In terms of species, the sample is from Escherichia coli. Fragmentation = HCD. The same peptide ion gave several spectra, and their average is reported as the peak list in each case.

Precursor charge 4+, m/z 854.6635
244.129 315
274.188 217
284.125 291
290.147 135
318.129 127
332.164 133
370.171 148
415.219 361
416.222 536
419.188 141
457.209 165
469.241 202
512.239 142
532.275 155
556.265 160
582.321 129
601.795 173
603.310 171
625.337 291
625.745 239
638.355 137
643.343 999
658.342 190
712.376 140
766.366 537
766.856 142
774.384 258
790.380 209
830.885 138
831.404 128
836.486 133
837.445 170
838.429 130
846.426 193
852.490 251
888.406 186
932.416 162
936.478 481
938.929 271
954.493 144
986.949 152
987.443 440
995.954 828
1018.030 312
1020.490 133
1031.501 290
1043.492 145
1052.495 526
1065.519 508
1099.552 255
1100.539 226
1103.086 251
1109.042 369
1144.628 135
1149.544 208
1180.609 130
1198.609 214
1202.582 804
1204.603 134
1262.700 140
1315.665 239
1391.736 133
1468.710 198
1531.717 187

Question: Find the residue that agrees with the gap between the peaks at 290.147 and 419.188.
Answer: The spacing comes out at 129.041. That corresponds to glutamate (E), residue mass 129.043.

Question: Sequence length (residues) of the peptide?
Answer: 30 residues.

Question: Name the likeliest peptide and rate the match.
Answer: MSPTISPGS[+114.0429]QVLINTDDTEIHEGIYALEDR - 99%

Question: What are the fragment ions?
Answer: y2 = 290.147, y3 = 419.188, y4 = 532.275, y5 = 603.310, y6 = 766.366, y8 = 936.478, y9 = 1065.519, y10 = 1202.582, y10++ = 601.795, y11 = 1315.665, y11++ = 658.342, y14++ = 830.885, y15++ = 888.406, y16++ = 938.929, y17++ = 995.954, y18++ = 1052.495, y19++ = 1109.042, y17-H2O++ = 986.949, y17-NH3++ = 987.443, y18-H2O++ = 1043.492

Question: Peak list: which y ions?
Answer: y2, y3, y4, y5, y6, y8, y9, y10, y11, y14, y15, y16, y17, y18 and y19.

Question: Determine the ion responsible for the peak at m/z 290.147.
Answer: The m/z 290.147 peak is y2, meaning the last 2 residues (DR), charge 1+.